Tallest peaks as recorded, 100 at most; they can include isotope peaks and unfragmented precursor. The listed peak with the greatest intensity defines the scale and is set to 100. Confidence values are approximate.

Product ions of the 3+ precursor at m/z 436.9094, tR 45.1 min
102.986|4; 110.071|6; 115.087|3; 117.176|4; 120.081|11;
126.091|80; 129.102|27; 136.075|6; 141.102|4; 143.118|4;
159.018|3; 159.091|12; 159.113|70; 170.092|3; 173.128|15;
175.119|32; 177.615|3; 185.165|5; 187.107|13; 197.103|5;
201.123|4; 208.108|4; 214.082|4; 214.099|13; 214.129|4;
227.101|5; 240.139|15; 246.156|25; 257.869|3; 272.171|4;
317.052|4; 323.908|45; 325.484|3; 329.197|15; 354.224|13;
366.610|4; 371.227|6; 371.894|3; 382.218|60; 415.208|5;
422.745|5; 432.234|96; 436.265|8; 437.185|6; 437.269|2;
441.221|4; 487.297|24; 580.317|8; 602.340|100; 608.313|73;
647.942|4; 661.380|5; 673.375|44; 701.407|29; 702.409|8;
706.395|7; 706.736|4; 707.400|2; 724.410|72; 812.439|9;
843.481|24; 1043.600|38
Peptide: GRPAPEVK[+42.0106]WAR (firm)
Mods: acetylation on K8
Chemical formula: C59H93N19O15
Theoretical neutral mass: 1307.7099 Da
Mass error: -2.7 ppm
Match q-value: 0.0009
Protein: Titin (Ttn, A2ASS6)
Residues: 23675-23685
Protein's organism: Mus musculus
Measured neutral mass: 1307.706 Da
Peak annotations:
immonium K(ac)-NH3	126.091
immonium K(ac)	143.118
immonium W	159.091
y1	175.119
b2-NH3	197.103
y3-NH3(2+)	208.108
b2	214.129
int. PE	227.101
b5(2+)	240.139
y2	246.156
a4	354.224
b4	382.218
y3-NH3	415.208
y3	432.234
a6	580.317
y4	602.340
b6	608.313
y5	701.407
y5 isotope	702.409
y6-H2O	812.439

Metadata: Organism of origin: Mus musculus. Conditions of this sample: genotype: PABPN1 knockdown (shRNA); extract: acetyl-lysine peptide enrichment. Proteins were subjected to digestion with trypsin. Tandem mass spectra were obtained on Q Exactive.